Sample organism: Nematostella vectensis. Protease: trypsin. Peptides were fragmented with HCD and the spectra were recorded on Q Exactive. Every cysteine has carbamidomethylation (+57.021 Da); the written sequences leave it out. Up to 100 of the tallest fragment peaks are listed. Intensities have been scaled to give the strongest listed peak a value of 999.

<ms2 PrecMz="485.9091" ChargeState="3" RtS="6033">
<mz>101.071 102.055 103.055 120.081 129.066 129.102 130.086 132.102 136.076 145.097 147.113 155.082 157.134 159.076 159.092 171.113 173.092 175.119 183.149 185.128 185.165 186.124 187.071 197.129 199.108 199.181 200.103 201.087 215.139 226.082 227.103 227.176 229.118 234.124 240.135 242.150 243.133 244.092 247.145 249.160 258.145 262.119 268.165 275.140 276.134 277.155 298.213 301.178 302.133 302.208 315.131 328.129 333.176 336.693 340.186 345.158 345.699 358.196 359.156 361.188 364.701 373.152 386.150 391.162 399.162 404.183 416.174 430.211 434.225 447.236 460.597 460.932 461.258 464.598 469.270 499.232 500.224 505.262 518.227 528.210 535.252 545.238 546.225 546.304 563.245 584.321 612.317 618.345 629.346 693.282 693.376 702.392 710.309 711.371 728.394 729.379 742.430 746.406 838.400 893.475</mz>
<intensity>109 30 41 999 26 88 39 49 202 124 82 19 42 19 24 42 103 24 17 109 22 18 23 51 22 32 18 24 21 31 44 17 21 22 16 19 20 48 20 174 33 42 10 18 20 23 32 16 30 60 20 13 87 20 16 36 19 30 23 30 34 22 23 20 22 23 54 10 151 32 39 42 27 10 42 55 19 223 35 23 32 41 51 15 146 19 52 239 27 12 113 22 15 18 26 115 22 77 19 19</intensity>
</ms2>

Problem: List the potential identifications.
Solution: {"TAENFFQLATGEK": "almost certain, 99%"}

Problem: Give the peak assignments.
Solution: immonium Q = 101.071, immonium E = 102.055, immonium F = 120.081, y1-H2O+ = 129.102, y1-NH3+ = 130.086, a2+ = 145.097, y1+ = 147.113, b2-H2O+ = 155.082, LA-CO internal = 157.134, TG internal = 159.076, b2+ = 173.092, LA internal = 185.128, GE internal = 187.071, AE internal = 201.087, EN-H2O internal = 226.082, NF-CO internal = 234.124, QL internal = 242.150, EN internal = 244.092, y2-H2O+ = 258.145, NF internal = 262.119, FQ internal = 276.134, b3+ = 302.133, AEN internal = 315.131, y3+ = 333.176, ATGE internal = 359.156, y7-H2O++ = 364.701, ENF-H2O internal = 373.152, ENF internal = 391.162, b4+ = 416.174, y4+ = 434.225, y8++ = 447.236, y5+ = 505.262, a5+ = 535.252, b5-H2O+ = 545.238, b5-NH3+ = 546.225, b5+ = 563.245, y6+ = 618.345, b6-NH3+ = 693.282, b6+ = 710.309, y7-H2O+ = 728.394, y7-NH3+ = 729.379, y7+ = 746.406, y8+ = 893.475

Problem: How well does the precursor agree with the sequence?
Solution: Theory gives m/z 485.9087; the error is then +0.9 ppm.